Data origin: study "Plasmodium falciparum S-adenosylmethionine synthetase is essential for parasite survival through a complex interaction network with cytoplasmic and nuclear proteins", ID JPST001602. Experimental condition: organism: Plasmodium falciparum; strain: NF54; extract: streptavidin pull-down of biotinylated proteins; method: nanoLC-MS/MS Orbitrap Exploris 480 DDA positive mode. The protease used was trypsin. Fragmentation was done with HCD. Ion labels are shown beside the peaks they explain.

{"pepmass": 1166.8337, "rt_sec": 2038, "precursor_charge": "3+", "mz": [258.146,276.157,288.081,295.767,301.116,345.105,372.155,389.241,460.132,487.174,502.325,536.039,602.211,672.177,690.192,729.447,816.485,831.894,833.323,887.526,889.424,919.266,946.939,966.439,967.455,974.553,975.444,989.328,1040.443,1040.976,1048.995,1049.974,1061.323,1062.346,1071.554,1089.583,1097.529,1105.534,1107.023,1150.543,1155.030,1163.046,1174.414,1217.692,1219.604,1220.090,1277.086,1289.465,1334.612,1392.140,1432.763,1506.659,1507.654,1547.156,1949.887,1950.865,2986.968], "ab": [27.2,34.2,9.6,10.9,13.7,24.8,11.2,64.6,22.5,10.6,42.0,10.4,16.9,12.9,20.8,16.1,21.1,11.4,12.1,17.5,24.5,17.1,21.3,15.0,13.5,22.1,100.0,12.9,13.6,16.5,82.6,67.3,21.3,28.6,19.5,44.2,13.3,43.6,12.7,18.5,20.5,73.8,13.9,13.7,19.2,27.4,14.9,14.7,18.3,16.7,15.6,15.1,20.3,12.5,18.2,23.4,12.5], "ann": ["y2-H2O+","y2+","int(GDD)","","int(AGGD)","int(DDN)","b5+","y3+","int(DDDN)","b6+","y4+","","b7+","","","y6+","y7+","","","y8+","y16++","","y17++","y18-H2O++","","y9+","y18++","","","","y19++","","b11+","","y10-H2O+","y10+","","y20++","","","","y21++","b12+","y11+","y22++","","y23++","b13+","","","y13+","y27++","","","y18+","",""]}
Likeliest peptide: AAGGDDDDDNDIDLFGDDDDNTKDSASNLLLEK (secure, 99%)
Molecular formula: C141H216N38O66
Calculated monoisotopic mass: 3497.4714 Da
Precursor mass error: +2.3 ppm
Order not fixed by the main ion series: A1-D5, D8-N10, N21-T22, N28-L29, E32-K33